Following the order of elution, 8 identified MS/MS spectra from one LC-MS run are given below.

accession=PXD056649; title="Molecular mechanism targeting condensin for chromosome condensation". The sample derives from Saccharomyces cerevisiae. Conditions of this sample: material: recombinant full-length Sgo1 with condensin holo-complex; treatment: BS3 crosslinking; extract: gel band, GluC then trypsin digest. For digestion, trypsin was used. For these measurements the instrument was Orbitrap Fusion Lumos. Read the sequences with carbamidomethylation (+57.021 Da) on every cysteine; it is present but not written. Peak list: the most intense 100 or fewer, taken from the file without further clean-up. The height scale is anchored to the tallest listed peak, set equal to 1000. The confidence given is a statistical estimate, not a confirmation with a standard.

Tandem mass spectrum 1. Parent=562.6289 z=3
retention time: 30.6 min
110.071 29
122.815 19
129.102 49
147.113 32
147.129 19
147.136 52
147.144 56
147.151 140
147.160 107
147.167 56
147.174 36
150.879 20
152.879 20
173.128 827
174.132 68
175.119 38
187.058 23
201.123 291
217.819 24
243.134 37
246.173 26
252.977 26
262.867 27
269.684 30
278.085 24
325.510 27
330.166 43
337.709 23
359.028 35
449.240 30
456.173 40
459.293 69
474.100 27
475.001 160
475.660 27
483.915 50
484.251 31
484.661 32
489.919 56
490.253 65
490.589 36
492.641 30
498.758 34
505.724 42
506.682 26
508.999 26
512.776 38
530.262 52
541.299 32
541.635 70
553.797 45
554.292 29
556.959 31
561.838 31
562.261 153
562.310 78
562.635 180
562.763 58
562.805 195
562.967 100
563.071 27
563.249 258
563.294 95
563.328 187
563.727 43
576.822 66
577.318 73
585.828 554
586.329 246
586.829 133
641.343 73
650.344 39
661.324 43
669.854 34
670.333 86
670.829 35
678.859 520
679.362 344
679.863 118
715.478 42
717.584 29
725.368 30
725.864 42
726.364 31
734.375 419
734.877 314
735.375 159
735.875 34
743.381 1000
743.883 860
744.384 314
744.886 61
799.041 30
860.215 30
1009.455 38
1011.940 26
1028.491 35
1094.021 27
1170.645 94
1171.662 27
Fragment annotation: 129.102 y1-H2O, 147.113 y1, 173.128 a2, 174.132 a2 13C, 201.123 b2, 243.134 internal LE, 330.166 b3, 456.173 internal PEND, 459.293 y4, 576.822 y10-H2O²⁺, 577.318 y10-NH3²⁺, 585.828 y10²⁺, 586.329 y10²⁺ 13C, 586.829 y10²⁺ 13C2, 641.343 y11-H2O²⁺, 650.344 y11²⁺, 669.854 y12-H2O²⁺, 678.859 y12²⁺, 679.362 y12²⁺ 13C, 679.863 y12²⁺ 13C2, 715.478 y6, 734.375 y13-H2O²⁺, 734.877 y13-H2O²⁺ 13C, 735.375 y13-H2O²⁺ 13C2, 735.875 y13-H2O²⁺ 13C3, 743.381 y13²⁺, 743.883 y13²⁺ 13C, 744.384 y13²⁺ 13C2, 744.886 y13²⁺ 13C3, 1170.645 y10
Shortlist:
1. SLEGEPENDKKPSKK	99%
Mass error: +1.0 ppm; Share of listed intensity explained: 65%; Observed mass: 1684.865 Da

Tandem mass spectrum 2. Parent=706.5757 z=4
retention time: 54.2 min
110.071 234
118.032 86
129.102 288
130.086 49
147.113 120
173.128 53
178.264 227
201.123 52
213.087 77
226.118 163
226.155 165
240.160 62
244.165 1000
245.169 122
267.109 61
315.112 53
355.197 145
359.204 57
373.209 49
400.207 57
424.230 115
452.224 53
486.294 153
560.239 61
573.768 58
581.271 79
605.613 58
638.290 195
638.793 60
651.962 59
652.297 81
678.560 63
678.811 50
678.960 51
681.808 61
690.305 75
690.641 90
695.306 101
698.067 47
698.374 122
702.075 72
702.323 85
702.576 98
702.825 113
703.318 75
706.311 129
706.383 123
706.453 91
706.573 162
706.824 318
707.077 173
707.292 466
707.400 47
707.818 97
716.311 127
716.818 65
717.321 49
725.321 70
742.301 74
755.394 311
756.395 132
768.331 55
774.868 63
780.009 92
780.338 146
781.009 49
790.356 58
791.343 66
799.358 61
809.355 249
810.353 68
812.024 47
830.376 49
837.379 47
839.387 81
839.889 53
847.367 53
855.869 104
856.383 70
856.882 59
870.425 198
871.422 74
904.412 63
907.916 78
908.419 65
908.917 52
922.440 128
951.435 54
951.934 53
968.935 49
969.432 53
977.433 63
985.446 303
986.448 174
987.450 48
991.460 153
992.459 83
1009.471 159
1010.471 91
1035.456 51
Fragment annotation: 110.071 imm. H, 129.102 y1-H2O, 130.086 y1-NH3, 147.113 y1, 173.128 a2, 201.123 b2, 213.087 internal PD, 226.155 y2-H2O, 244.165 y2, 245.169 y2 13C, 267.109 internal HE, 355.197 y3-H2O, 373.209 y3, 424.230 a4, 452.224 b4, 486.294 y4, 573.768 b10²⁺, 581.271 b5, 605.613 y16³⁺, 638.290 b11²⁺, 638.793 b11²⁺ 13C, 651.962 b17³⁺, 652.297 b17³⁺ 13C, 681.808 b12²⁺, 690.305 b18³⁺, 690.641 b18³⁺ 13C, 695.306 b6, 698.374 y6, 702.075 p-H2O⁴⁺, 702.323 p-NH3⁴⁺, 702.576 p-NH3⁴⁺ 13C, 702.825 p-NH3⁴⁺ 13C2, 706.573 p⁴⁺, 706.824 p⁴⁺ 13C, 707.077 p⁴⁺ 13C2, 716.311 b13-H2O²⁺, 716.818 b13-H2O²⁺ 13C, 717.321 b13-H2O²⁺ 13C2, 725.321 b13²⁺, 755.394 y7, 756.395 y7 13C, 774.868 y14²⁺, 780.009 b21³⁺, 780.338 b21³⁺ 13C, 791.343 b7-H2O, 809.355 b7, 810.353 b7 13C, 830.376 y15-H2O²⁺, 839.387 y15²⁺, 839.889 y15²⁺ 13C, 847.367 b15-NH3²⁺, 855.869 b15²⁺, 870.425 y8, 871.422 y8 13C, 907.916 y16²⁺, 908.419 y16²⁺ 13C, 908.917 y16²⁺ 13C2, 922.440 b8, 951.435 y17²⁺, 951.934 y17²⁺ 13C, 968.935 b17-NH3²⁺, 969.432 b17-NH3²⁺ 13C, 977.433 b17²⁺, 985.446 y9, 986.448 y9 13C, 987.450 y9 13C2, 991.460 b9-H2O, 992.459 b9-H2O 13C, 1009.471 b9, 1010.471 b9 13C
Shortlist:
1. LSNHENNLSHESSFNKDDGPDLEPK	99%
Mass error: -0.2 ppm; Share of listed intensity explained: 76%; Observed mass: 2822.274 Da

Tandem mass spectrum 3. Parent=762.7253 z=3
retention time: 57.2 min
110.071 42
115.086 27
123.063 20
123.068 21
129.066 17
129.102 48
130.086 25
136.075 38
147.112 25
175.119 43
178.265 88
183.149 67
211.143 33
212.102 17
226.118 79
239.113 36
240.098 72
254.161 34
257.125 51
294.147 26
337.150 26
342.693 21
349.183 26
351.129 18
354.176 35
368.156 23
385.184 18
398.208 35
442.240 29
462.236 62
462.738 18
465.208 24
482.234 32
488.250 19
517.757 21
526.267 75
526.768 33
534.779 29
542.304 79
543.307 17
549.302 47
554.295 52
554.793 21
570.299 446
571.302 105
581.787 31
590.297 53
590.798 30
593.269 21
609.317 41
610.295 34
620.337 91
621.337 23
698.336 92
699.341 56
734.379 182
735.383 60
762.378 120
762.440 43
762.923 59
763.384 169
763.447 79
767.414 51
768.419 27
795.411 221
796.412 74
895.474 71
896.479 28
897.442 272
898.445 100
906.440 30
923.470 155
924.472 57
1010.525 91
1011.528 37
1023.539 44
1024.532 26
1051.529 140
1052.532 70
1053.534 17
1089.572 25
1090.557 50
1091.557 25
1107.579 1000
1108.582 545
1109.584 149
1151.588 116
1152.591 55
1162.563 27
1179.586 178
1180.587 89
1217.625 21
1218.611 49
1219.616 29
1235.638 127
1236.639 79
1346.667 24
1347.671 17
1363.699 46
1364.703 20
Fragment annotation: 123.068 y2-NH3²⁺, 136.075 imm. Y, 175.119 y1, 183.149 internal PL-CO, 211.143 internal PL, 226.118 internal QP, 254.161 b2, 257.125 internal QQ, 349.183 y3, 354.176 internal QPQ, 385.184 internal QQQ, 398.208 b7²⁺, 442.240 b4, 462.236 b8²⁺, 462.738 b8²⁺ 13C, 482.234 internal QPQQ, 488.250 internal PLYN, 517.757 b9-NH3²⁺, 526.267 b9²⁺, 526.768 b9²⁺ 13C, 542.304 a5, 543.307 a5 13C, 549.302 y5, 554.295 y10²⁺, 554.793 y10²⁺ 13C, 570.299 b5, 571.302 b5 13C, 581.787 b10-NH3²⁺, 590.297 b10²⁺, 590.798 b10²⁺ 13C, 609.317 y11-H2O²⁺, 610.295 internal PQQQQ, 620.337 y6, 621.337 y6 13C, 734.379 y7, 735.383 y7 13C, 767.414 a7, 768.419 a7 13C, 795.411 b7, 796.412 b7 13C, 895.474 a8, 896.479 a8 13C, 897.442 y8, 898.445 y8 13C, 906.440 b8-NH3, 923.470 b8, 924.472 b8 13C, 1010.525 y9, 1011.528 y9 13C, 1023.539 a9, 1051.529 b9, 1052.532 b9 13C, 1053.534 b9 13C2, 1089.572 y10-H2O, 1090.557 y10-NH3, 1091.557 y10-NH3 13C, 1107.579 y10, 1108.582 y10 13C, 1109.584 y10 13C2, 1151.588 a10, 1152.591 a10 13C, 1162.563 b10-NH3, 1179.586 b10, 1180.587 b10 13C, 1217.625 y11-H2O, 1218.611 y11-NH3, 1219.616 y11-NH3 13C, 1235.638 y11, 1236.639 y11 13C, 1346.667 y12-NH3, 1347.671 y12-NH3 13C, 1363.699 y12, 1364.703 y12 13C
Shortlist:
1. RPTSQPQQQQPLYNASLSSR	99%
Mass error: +1.2 ppm; Share of listed intensity explained: 83%; Observed mass: 2285.154 Da

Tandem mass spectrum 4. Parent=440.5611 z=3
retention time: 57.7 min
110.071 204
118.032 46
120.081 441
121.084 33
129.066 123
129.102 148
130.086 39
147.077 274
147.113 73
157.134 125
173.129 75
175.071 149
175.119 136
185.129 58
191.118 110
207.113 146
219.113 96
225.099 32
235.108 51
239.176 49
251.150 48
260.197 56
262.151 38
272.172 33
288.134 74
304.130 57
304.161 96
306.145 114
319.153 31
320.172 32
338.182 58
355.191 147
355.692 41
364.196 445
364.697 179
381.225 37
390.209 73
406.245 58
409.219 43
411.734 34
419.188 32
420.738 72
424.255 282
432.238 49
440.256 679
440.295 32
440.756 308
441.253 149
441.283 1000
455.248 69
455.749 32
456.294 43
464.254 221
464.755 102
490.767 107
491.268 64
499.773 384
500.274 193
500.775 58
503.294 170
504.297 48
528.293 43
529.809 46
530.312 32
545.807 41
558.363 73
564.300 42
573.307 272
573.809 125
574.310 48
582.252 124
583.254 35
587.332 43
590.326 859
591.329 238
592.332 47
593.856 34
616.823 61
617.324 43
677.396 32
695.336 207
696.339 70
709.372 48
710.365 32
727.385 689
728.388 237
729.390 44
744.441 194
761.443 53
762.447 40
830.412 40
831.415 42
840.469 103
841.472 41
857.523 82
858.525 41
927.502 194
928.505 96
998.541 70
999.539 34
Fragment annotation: 110.071 imm. H, 120.081 imm. F, 121.084 imm. F 13C, 147.077 a2, 175.071 b2, 175.119 y1, 191.118 internal FA-CO, 207.113 internal SF-CO, 219.113 internal FA, 225.099 internal HS, 235.108 internal SF, 251.150 internal LH, 262.151 y2, 288.134 internal SFA-H2O, 304.130 b3-H2O, 306.145 internal SFA, 320.172 internal SLH-H2O, 338.182 internal SLH, 355.191 y6-H2O²⁺, 355.692 y6-H2O²⁺ 13C, 364.196 y6²⁺, 364.697 y6²⁺ 13C, 390.209 y3, 409.219 internal ASLH, 411.734 y7-H2O²⁺, 420.738 y7²⁺, 455.248 y8-H2O²⁺, 455.749 y8-H2O²⁺ 13C, 464.254 y8²⁺, 464.755 y8²⁺ 13C, 490.767 y9-H2O²⁺, 491.268 y9-H2O²⁺ 13C, 499.773 y9²⁺, 500.274 y9²⁺ 13C, 500.775 y9²⁺ 13C2, 503.294 y4, 504.297 y4 13C, 564.300 y10-H2O²⁺, 573.307 y10²⁺, 573.809 y10²⁺ 13C, 574.310 y10²⁺ 13C2, 590.326 y5, 591.329 y5 13C, 592.332 y5 13C2, 616.823 y11²⁺, 617.324 y11²⁺ 13C, 709.372 y6-H2O, 710.365 y6-NH3, 727.385 y6, 728.388 y6 13C, 729.390 y6 13C2, 840.469 y7, 841.472 y7 13C, 927.502 y8, 928.505 y8 13C, 998.541 y9, 999.539 y9 13C
Shortlist:
1. SSFASLHSLQSR	99%
Mass error: -1.1 ppm; Share of listed intensity explained: 62%; Observed mass: 1318.661 Da

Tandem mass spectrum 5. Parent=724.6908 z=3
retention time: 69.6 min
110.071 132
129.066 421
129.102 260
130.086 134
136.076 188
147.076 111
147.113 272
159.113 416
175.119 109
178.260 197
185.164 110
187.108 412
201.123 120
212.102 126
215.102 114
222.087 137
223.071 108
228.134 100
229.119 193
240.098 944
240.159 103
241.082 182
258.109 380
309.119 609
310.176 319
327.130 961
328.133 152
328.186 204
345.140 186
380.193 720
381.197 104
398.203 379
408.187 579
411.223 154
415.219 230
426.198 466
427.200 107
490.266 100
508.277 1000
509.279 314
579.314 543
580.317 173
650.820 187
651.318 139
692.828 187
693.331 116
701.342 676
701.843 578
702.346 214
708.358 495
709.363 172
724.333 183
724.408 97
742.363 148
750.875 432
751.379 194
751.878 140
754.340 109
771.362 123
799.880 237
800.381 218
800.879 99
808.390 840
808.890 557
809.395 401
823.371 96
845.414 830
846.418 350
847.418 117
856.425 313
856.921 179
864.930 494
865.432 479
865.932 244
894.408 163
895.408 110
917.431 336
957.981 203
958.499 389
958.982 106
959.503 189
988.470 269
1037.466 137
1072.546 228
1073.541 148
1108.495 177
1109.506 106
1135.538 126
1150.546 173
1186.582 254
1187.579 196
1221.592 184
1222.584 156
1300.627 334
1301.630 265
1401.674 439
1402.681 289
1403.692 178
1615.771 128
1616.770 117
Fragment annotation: 110.071 imm. H, 129.102 y1-H2O, 130.086 y1-NH3, 136.076 imm. Y, 147.076 y2-NH3²⁺, 147.113 y1, 159.113 internal SV-CO, 187.108 internal SV, 201.123 internal VT, 215.102 internal DV, 228.134 internal NL, 229.119 internal ID, 240.098 b2-H2O, 241.082 b2-NH3, 258.109 b2, 310.176 y2, 327.130 b3-H2O, 328.133 b3-H2O 13C, 328.186 internal VID, 345.140 b3, 380.193 internal LHE, 381.197 internal LHE 13C, 411.223 y3, 415.219 internal SVID, 426.198 b4-H2O, 427.200 b4-H2O 13C, 490.266 y4-H2O, 508.277 y4, 509.279 y4 13C, 579.314 y5, 580.317 y5 13C, 650.820 y11²⁺, 651.318 y11²⁺ 13C, 692.828 y12-NH3²⁺, 693.331 y12-NH3²⁺ 13C, 701.342 y12²⁺, 701.843 y12²⁺ 13C, 702.346 y12²⁺ 13C2, 708.358 y6, 709.363 y6 13C, 742.363 y13-NH3²⁺, 750.875 y13²⁺, 751.379 y13²⁺ 13C, 751.878 y13²⁺ 13C2, 799.880 y14-NH3²⁺, 800.381 y14-NH3²⁺ 13C, 800.879 y14-NH3²⁺ 13C2, 808.390 y14²⁺, 808.890 y14²⁺ 13C, 809.395 y14²⁺ 13C2, 845.414 y7, 846.418 y7 13C, 847.418 y7 13C2, 856.425 y15-NH3²⁺, 856.921 y15-NH3²⁺ 13C, 864.930 y15²⁺, 865.432 y15²⁺ 13C, 865.932 y15²⁺ 13C2, 957.981 y17²⁺, 958.499 y8, 959.503 y8 13C, 1072.546 y9, 1073.541 y9 13C, 1186.582 y10, 1187.579 y10 13C, 1300.627 y11, 1301.630 y11 13C, 1401.674 y12, 1402.681 y12 13C, 1403.692 y12 13C2, 1615.771 y14, 1616.770 y14 13C
Shortlist:
1. EQSVIDVTNNNLHEAPTYK	99%
Mass error: +0.5 ppm; Share of listed intensity explained: 80%; Observed mass: 2171.051 Da

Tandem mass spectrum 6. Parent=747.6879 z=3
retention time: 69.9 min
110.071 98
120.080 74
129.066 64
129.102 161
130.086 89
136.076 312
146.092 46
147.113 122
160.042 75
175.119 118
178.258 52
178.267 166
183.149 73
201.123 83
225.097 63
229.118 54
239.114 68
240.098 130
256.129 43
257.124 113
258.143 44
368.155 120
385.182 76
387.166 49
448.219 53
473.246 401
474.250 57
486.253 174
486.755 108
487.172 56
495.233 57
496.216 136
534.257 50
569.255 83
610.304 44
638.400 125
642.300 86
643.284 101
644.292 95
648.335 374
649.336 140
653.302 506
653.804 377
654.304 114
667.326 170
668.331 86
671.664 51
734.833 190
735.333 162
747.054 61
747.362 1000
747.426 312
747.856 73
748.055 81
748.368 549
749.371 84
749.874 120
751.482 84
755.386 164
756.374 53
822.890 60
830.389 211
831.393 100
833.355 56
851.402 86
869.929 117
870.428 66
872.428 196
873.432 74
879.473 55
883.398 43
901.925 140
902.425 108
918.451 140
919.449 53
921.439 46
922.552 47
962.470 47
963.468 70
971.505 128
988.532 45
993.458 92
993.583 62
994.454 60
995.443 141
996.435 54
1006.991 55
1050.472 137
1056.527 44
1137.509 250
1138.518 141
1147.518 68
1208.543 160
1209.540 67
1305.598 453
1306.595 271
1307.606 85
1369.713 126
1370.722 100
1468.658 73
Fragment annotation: 110.071 imm. H, 120.080 imm. F, 136.076 imm. Y, 175.119 y1, 239.114 b2-H2O, 240.098 b2-NH3, 256.129 internal PAS, 257.124 b2, 368.155 b3-NH3, 385.182 b3, 473.246 y4, 474.250 y4 13C, 495.233 b4-H2O, 496.216 b4-NH3, 569.255 y10²⁺, 610.304 y5, 642.300 b5-H2O, 643.284 b5-NH3, 653.302 y12²⁺, 653.804 y12²⁺ 13C, 654.304 y12²⁺ 13C2, 667.326 y6, 668.331 y6 13C, 734.833 y13²⁺, 735.333 y13²⁺ 13C, 755.386 b6-H2O, 756.374 b6-NH3, 830.389 y7, 831.393 y7 13C, 918.451 b7-H2O, 919.449 b7-H2O 13C, 993.458 y8, 994.454 y8 13C, 1050.472 y9, 1137.509 y10, 1138.518 y10 13C, 1208.543 y11, 1209.540 y11 13C, 1305.598 y12, 1306.595 y12 13C, 1307.606 y12 13C2, 1468.658 y13
Shortlist:
1. QQQQFLYPASGYYGHPSNR	99%
Mass error: +0.9 ppm; Share of listed intensity explained: 48%; Observed mass: 2240.042 Da

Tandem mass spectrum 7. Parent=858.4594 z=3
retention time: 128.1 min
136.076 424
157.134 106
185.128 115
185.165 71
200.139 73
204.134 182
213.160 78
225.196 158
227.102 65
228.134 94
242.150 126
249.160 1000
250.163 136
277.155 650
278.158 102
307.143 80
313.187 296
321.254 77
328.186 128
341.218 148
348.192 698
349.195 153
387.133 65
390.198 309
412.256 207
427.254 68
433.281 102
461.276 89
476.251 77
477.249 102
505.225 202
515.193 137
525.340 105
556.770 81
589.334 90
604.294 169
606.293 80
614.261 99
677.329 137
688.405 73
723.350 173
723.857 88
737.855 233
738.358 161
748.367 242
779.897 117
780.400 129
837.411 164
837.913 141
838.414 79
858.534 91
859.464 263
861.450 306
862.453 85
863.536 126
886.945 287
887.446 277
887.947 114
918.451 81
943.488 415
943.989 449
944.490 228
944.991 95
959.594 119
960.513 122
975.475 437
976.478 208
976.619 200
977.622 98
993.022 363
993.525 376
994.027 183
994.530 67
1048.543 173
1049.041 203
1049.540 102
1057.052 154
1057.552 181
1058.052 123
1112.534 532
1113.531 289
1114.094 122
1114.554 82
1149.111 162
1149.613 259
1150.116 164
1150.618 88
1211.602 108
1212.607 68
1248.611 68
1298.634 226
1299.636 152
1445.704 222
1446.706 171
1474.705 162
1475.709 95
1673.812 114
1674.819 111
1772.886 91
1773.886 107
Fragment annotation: 136.076 imm. Y, 157.134 internal IA-CO, 185.128 internal IA, 185.165 internal VI-CO, 200.139 internal QV-CO, 204.134 y2, 213.160 internal VI, 228.134 internal QV, 242.150 internal LQ, 249.160 a2, 250.163 a2 13C, 277.155 b2, 278.158 b2 13C, 313.187 internal ALQ, 328.186 internal IVD, 341.218 internal LQV, 348.192 b3, 349.195 b3 13C, 390.198 y4, 412.256 internal ALQV, 427.254 internal VIVD, 433.281 a4, 461.276 b4, 505.225 y5, 556.770 y11²⁺, 589.334 b5, 604.294 y6, 688.405 b6, 723.350 y14²⁺, 723.857 y14²⁺ 13C, 779.897 y15²⁺, 780.400 y15²⁺ 13C, 837.411 y16²⁺, 837.913 y16²⁺ 13C, 838.414 y16²⁺ 13C2, 886.945 y17²⁺, 887.446 y17²⁺ 13C, 887.947 y17²⁺ 13C2, 918.451 y9, 943.488 y18²⁺, 943.989 y18²⁺ 13C, 944.490 y18²⁺ 13C2, 944.991 y18²⁺ 13C3, 975.475 y10, 976.478 y10 13C, 993.022 y19²⁺, 993.525 y19²⁺ 13C, 994.027 y19²⁺ 13C2, 994.530 y19²⁺ 13C3, 1048.543 y20-NH3²⁺, 1049.041 y20-NH3²⁺ 13C, 1049.540 y20-NH3²⁺ 13C2, 1057.052 y20²⁺, 1057.552 y20²⁺ 13C, 1058.052 y20²⁺ 13C2, 1112.534 y11, 1113.531 y11 13C, 1149.111 y22²⁺, 1149.613 y22²⁺ 13C, 1150.116 y22²⁺ 13C2, 1150.618 y22²⁺ 13C3, 1211.602 y12, 1212.607 y12 13C, 1298.634 y13, 1299.636 y13 13C, 1445.704 y14, 1446.706 y14 13C, 1673.812 y16, 1674.819 y16 13C, 1772.886 y17, 1773.886 y17 13C
Shortlist:
1. YIALQVIVDIFSVHGNTVVDGEGK	99%
Mass error: +1.0 ppm; Share of listed intensity explained: 79%; Observed mass: 2572.356 Da

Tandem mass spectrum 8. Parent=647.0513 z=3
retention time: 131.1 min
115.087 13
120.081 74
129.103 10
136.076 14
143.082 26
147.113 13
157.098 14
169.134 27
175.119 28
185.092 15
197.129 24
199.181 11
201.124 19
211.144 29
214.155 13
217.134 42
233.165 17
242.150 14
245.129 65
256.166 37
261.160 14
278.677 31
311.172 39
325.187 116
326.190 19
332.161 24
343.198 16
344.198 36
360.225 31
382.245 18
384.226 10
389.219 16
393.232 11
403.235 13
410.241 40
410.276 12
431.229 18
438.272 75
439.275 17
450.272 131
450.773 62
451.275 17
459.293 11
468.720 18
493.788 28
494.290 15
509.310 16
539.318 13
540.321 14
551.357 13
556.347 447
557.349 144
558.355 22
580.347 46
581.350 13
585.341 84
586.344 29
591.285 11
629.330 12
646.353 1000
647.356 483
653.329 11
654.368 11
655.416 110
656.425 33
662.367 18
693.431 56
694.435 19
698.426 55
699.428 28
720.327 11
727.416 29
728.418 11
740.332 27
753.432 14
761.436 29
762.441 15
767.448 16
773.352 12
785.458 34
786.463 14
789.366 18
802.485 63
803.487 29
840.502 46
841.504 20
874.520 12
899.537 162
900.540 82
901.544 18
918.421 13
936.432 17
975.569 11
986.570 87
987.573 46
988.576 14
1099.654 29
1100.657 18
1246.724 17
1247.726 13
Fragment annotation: 115.087 a2, 120.081 imm. F, 129.103 y1-H2O, 143.082 b2, 147.113 y1, 157.098 internal SP-CO, 169.134 internal PV-CO, 185.092 internal SP, 197.129 internal PV, 201.124 internal IS, 211.144 internal LP, 214.155 internal QL-CO, 217.134 internal PF-CO, 233.165 internal LF-CO, 242.150 internal QL, 245.129 internal PF, 256.166 b3, 261.160 internal LF, 278.677 y5²⁺, 311.172 internal PVN, 325.187 internal PVQ, 326.190 internal PVQ 13C, 332.161 internal SPF, 343.198 y3-NH3, 344.198 internal PFV, 360.225 y3, 389.219 internal QLF, 393.232 y7-NH3²⁺, 410.241 internal VPVN, 431.229 internal SPFV, 438.272 internal LPVQ, 439.275 internal LPVQ 13C, 450.272 y8²⁺, 450.773 y8²⁺ 13C, 451.275 y8²⁺ 13C2, 459.293 y4, 493.788 y9²⁺, 494.290 y9²⁺ 13C, 539.318 y5-NH3, 540.321 internal PFVPV, 556.347 y5, 557.349 y5 13C, 558.355 y5 13C2, 580.347 b6, 581.350 b6 13C, 585.341 internal PVQLF, 586.344 internal PVQLF 13C, 655.416 y6, 656.425 y6 13C, 693.431 b7, 694.435 b7 13C, 698.426 internal PVQLFI, 699.428 internal PVQLFI 13C, 785.458 y7-NH3, 786.463 y7-NH3 13C, 802.485 y7, 803.487 y7 13C, 840.502 b8, 841.504 b8 13C, 899.537 y8, 900.540 y8 13C, 901.544 y8 13C2, 986.570 y9, 987.573 y9 13C, 988.576 y9 13C2, 1099.654 y10, 1100.657 y10 13C, 1246.724 y11, 1247.726 y11 13C
Shortlist:
1. AALPVQLFISPFVPVNVK	99%
Mass error: -1.1 ppm; Share of listed intensity explained: 61%; Observed mass: 1938.132 Da